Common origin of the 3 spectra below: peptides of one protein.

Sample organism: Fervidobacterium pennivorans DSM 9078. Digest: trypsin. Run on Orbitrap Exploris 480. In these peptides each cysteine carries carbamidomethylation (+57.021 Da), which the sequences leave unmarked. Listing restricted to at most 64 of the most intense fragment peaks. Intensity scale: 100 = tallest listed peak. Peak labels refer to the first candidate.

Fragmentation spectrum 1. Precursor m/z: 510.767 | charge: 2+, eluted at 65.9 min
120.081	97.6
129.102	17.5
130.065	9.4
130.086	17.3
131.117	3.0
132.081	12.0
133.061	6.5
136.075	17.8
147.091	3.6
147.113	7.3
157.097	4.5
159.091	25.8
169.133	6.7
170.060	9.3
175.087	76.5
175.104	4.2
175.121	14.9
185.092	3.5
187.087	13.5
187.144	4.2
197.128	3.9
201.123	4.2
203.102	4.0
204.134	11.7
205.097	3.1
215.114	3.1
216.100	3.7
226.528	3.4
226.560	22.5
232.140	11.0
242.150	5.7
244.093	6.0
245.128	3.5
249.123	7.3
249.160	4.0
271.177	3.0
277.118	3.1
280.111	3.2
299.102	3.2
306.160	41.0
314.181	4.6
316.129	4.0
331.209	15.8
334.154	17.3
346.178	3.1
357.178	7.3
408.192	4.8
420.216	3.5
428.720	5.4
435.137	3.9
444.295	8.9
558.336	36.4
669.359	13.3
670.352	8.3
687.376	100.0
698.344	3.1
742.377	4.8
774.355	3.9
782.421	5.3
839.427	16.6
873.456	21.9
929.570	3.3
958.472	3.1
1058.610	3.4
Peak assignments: 175.12 is y1+, 232.14 is y2+, 331.21 is y3+, 444.30 is y4+, 558.34 is y5+, 687.38 is y6+, 873.46 is y7+, 334.15 is b2+, 215.11 is y2-NH3+, 314.18 is y3-NH3+, 669.36 is y6-H2O+, 670.35 is y6-NH3+, 428.72 is y7-NH3++, 306.16 is a2+, 129.10 is int(VG-CO), 157.10 is int(VG), 244.09 is int(EN), 316.13 is int(WE), 357.18 is int(ENI), 120.08 is imm F, 159.09 is imm W
Proposed sequence: FWENIVGR, very strong

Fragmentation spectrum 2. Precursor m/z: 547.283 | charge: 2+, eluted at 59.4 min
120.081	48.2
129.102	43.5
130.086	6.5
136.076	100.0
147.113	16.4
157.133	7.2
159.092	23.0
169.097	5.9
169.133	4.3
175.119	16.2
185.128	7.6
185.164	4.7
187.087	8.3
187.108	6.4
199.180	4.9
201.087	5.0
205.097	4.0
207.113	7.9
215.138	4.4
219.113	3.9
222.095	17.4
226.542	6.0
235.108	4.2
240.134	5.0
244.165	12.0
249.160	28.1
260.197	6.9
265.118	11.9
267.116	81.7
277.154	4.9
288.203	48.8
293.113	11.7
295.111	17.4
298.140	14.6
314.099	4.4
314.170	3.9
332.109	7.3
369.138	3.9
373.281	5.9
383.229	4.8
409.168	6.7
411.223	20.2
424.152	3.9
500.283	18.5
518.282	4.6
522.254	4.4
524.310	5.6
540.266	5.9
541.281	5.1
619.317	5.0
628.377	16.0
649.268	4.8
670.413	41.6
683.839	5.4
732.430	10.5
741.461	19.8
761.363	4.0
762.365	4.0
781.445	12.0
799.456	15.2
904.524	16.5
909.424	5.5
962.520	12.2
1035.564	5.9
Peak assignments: 147.11 is y1+, 260.20 is y2+, 373.28 is y3+, 670.41 is y6+, 799.46 is y7+, 962.52 is y8+, 295.11 is b2+, 424.15 is b3+, 129.10 is y1-H2O+, 130.09 is y1-NH3+, 781.45 is y7-H2O+, 267.12 is a2+, 298.14 is int(EPA), 314.17 is int(AEL), 411.22 is int(PAEL), 524.31 is int(PAELI), 136.08 is imm Y
Proposed sequence: MYEPAELIK, very strong
Further peaks fit a co-eluting peptide: LYESDMYLKPDLR (3+), giving 175.12 is y1+, 277.15 is b2+, 288.20 is y2+, 500.28 is y4+, 628.38 is y5+, 741.46 is y6+, 904.52 is y7+, 1035.56 is y8+

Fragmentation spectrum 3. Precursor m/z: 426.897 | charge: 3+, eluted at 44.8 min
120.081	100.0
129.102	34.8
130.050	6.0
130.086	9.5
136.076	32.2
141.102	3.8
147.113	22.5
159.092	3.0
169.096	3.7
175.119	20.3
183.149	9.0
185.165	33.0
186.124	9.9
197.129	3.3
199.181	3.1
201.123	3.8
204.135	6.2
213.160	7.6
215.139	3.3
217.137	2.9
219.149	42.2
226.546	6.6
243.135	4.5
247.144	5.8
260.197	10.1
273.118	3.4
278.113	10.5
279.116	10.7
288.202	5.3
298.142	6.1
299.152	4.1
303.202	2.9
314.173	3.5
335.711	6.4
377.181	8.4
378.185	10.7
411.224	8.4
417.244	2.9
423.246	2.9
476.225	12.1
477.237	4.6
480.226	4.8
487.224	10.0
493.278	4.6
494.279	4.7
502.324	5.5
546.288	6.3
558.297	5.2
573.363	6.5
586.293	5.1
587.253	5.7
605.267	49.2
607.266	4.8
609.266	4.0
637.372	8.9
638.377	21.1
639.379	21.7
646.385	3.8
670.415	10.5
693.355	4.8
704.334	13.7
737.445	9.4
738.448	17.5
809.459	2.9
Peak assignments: 147.11 is y1+, 260.20 is y2+, 502.32 is y4+, 573.36 is y5+, 670.42 is y6+, 335.71 is y6++, 186.12 is b2+, 480.23 is b4+, 609.27 is b5+, 129.10 is y1-H2O+, 130.09 is y1-NH3+, 169.10 is b2-NH3+, 299.15 is b3-H2O+, 136.08 is imm Y
Proposed sequence: GKMYEPAELIK, very strong

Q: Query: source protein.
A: Metal-dependent carboxypeptidase (Ferpe_0864, H9UBT5).

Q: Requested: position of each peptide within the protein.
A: FWENIVGR (288-295), GKMYEPAELIK (451-461), MYEPAELIK (453-461).

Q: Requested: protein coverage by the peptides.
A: Residue count: 19 covered of 489 total (4%).